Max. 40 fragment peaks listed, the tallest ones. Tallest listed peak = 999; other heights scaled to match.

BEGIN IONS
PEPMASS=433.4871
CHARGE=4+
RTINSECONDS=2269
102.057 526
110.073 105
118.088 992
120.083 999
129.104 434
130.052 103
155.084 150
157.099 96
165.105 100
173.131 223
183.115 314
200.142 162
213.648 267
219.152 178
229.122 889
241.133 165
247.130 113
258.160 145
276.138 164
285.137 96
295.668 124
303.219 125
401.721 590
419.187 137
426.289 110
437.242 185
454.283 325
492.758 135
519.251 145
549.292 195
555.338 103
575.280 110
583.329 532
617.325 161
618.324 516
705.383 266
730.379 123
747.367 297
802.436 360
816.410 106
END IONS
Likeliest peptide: TRPVEFQAPGVMDRK (confident)
Calculated mass: 1729.8934 Da
Error: +14.9 ppm
Intensity explained: 47%
Taxon: Brochothrix thermosphacta
Precursor neutral mass: 1729.919 Da
Residues whose order the peaks leave open: T1-R2, P3-V4, F6-Q7, G10-V11, M12-D13, R14-K15
Peak assignments:
m/z 102.057: immonium E
m/z 120.083: immonium F
m/z 129.104: y1-H2O
m/z 241.133: b2-NH3
m/z 258.160: b2
m/z 303.219: y2
m/z 401.721: y7++
m/z 426.289: a4
m/z 437.242: y8++
m/z 454.283: b4
m/z 492.758: y9-NH3++
m/z 549.292: y4
m/z 583.329: b5
m/z 705.383: y6
m/z 802.436: y7

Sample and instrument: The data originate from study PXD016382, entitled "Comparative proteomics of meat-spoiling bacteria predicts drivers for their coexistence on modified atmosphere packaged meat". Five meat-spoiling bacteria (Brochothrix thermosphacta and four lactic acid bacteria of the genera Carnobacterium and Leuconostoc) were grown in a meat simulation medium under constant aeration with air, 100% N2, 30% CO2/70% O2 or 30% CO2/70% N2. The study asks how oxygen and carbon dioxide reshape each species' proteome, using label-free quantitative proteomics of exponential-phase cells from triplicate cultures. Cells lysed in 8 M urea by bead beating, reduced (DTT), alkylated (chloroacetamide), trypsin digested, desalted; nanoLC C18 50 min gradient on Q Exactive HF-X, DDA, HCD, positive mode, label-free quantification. Conditions of this sample: material: bacterial cells; medium: meat simulation medium; time: exponential growth phase. Cleaved with trypsin. Fragment spectra were generated by HCD and measured on Q Exactive HF-X.